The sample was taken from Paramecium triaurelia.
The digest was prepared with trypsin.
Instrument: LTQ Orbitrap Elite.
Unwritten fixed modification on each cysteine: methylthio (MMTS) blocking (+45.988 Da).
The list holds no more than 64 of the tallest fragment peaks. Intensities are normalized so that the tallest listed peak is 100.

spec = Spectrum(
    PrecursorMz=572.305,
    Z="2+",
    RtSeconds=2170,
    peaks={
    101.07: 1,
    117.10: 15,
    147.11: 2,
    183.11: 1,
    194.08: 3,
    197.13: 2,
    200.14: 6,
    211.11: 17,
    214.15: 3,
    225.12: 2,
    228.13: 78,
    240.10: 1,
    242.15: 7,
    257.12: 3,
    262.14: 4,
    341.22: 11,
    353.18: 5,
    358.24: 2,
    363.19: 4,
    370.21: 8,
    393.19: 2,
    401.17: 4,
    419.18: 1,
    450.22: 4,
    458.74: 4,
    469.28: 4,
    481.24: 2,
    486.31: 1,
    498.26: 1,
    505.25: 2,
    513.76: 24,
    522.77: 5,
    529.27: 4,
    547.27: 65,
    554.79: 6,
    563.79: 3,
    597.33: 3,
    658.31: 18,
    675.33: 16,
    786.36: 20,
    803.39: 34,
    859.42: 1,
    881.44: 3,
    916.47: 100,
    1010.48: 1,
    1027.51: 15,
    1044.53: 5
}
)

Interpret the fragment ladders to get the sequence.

The neutral mass calculated from the precursor m/z 572.305 and charge 2+ is 1142.595 Da.

For the y series, read from the C-terminus and start from water plus a proton (19.018):
y1 147.11: +128.09 = K
y2 262.14: +115.03 = D
y3 363.19: +101.05 = T
y4 450.22: +87.03 = S
y5 547.27: +97.05 = P
y6 675.33: +128.06 = Q
y7 803.39: +128.06 = Q
y8 916.47: +113.08 = L/I
y9 1044.53: +128.06 = Q
Final y -> MH+: 99.07 = V

Starting from a proton (1.007), the b series reads from the N-terminus:
b2 228.13: +227.12 = a gap (could be A + R, or L/I + N, or Q + V, in either order)
b3 341.22: +113.09 = L/I
b4 469.28: +128.06 = Q
b5 597.33: +128.05 = Q

The peptide VQIQQPSTDK is the match, with a theoretical mass of 1142.593 Da. Note that the steps do not separate L from I.

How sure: 99%
Fragment ions:
Q immonium: 101.07
y1: 147.11
a2: 200.14
b2-NH3: 211.11
internal QI-CO: 214.15
b2: 228.13
internal QI: 242.15
internal QQ: 257.12
y2: 262.14
b3: 341.22
y3: 363.19
internal QIQ: 370.21
y7-H2O++: 393.19
internal PSTD: 401.17
y4: 450.22
y8++: 458.74
b4: 469.28
y9-H2O++: 513.76
y9++: 522.77
y5: 547.27
precursor-NH3++: 563.79
b5: 597.33
y6-NH3: 658.31
y6: 675.33
y7-NH3: 786.36
y7: 803.39
y8: 916.47
y9-NH3: 1027.51
y9: 1044.53